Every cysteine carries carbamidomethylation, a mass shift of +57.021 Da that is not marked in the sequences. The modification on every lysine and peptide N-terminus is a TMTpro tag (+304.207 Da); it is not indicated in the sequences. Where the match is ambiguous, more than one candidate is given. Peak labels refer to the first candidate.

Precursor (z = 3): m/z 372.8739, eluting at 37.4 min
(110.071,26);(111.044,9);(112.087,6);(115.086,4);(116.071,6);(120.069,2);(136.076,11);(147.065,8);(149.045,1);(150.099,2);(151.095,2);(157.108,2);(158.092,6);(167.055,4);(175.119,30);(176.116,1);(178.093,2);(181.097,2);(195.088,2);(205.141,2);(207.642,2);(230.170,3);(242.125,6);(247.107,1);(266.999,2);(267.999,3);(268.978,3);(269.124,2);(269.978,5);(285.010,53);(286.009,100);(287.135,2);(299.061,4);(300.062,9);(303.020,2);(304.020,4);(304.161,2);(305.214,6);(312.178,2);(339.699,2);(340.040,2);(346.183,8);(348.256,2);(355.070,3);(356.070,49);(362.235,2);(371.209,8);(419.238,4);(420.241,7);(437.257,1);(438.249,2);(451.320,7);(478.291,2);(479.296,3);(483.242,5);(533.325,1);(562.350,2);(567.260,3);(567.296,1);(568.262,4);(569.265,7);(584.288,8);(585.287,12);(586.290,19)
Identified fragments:
- 175.119: y1+
- 346.183: y3+
- 483.242: y4+
- 242.125: y4++
- 584.288: y5+
- 420.241: b1+
- 533.325: b2+
- 157.108: y1-H2O+
- 158.092: y1-NH3+
- 567.260: y5-NH3+
- 110.071: Imm-H
- 112.087: Imm-R-NH3
- 305.214: intact tag
Peptide call: DITHGNR
P(correct): 98%
Molecular formula: C40[13C]7H78N14[15N]2O15; Calculated monoisotopic mass: 1115.6008 Da; Precursor error: -0.8 ppm; Matched intensity: 22%; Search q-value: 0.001; Protein match: Large ribosomal subunit protein mL49 (MRPL49, Q13405); Location: 99-105; Taxon: Homo sapiens; Observed mass: 1115.600 Da

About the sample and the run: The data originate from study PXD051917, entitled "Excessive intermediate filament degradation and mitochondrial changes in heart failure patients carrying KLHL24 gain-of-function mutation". The sample analysed here came from Homo sapiens. The sample was digested using trypsin. MS instrument: Orbitrap Exploris 480 | fragmentation: HCD.